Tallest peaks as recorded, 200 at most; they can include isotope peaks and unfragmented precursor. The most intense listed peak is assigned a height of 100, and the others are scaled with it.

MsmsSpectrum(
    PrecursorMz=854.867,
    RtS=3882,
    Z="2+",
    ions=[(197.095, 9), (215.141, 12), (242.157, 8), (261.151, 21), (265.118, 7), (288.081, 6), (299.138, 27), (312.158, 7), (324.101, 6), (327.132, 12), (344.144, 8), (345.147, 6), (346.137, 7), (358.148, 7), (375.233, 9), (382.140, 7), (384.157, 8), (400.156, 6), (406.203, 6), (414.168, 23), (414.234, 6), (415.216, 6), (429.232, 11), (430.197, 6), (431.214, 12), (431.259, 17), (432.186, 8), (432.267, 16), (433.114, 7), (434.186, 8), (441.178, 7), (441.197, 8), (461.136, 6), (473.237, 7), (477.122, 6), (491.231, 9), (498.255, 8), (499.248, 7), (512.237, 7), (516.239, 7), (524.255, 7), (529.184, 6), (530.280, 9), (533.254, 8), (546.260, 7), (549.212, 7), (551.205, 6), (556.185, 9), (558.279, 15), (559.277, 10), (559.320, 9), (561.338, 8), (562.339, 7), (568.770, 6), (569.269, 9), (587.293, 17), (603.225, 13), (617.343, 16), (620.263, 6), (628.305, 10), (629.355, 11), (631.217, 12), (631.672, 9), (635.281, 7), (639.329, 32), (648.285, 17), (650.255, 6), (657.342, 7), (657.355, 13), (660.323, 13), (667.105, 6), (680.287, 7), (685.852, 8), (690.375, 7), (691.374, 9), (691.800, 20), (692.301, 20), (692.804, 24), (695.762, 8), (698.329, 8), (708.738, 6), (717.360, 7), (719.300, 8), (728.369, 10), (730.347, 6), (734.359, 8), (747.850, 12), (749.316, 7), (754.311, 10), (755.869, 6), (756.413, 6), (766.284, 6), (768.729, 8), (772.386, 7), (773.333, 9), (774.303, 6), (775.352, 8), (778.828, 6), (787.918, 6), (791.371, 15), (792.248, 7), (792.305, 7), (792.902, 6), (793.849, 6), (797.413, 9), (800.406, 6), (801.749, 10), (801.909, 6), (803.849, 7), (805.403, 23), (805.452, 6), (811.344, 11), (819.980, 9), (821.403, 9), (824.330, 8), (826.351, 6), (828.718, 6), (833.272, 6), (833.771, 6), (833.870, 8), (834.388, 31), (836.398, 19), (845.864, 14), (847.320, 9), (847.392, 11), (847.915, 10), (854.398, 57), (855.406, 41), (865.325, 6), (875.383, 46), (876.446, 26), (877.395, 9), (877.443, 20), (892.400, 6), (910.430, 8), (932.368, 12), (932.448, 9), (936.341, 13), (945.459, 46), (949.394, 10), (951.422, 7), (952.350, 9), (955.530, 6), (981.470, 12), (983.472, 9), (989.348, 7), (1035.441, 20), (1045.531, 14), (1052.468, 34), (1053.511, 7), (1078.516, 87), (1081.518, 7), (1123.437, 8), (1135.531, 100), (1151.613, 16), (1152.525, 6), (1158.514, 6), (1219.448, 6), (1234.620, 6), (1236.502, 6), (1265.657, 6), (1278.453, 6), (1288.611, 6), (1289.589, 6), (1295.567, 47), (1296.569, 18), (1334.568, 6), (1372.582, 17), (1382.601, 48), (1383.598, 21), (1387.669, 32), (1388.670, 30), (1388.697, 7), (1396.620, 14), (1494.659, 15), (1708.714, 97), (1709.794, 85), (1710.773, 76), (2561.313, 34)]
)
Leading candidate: YYSC(cam)GPFGC(cam)WAVNK
Probability correct: 0.99
Close rivals: none
Calculated monoisotopic mass: 1707.7174 Da
Cleavages seen: 11 of 13
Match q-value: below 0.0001
Fragment annotation: y2 at 261.151, a2 at 299.138, b2 at 327.132, b3 at 414.168, y4-NH3 at 414.234, y4 at 431.259, y8++ at 491.231, int. FGC(cam)W at 551.205, b4-H2O at 556.185, a5 at 603.225, y5 at 617.343, b5 at 631.217, y11++ at 648.285, y12++ at 691.800, y12++ isotope at 692.301, y12++ 2nd isotope at 692.804, int. PFGC(cam)WA at 719.300, y13++ at 773.333, y7 at 834.388, p-H2O++ at 845.864, b8 at 932.368, y8 at 981.470, y9 at 1078.516, y10 at 1135.531, b10 at 1278.453, y11 at 1295.567, y11 isotope at 1296.569, y12 at 1382.601, y12 isotope at 1383.598, p at 1708.714

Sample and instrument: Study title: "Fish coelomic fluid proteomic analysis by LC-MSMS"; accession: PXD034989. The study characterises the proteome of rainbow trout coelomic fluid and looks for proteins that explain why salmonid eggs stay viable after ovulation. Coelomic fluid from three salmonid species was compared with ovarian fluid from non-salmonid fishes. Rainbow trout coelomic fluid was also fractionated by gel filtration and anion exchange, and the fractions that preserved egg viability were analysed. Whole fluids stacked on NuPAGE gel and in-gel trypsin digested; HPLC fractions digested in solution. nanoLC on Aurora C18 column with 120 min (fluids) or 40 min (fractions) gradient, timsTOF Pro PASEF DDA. For digestion, trypsin was used. The instrument in this experiment was timsTOF Pro.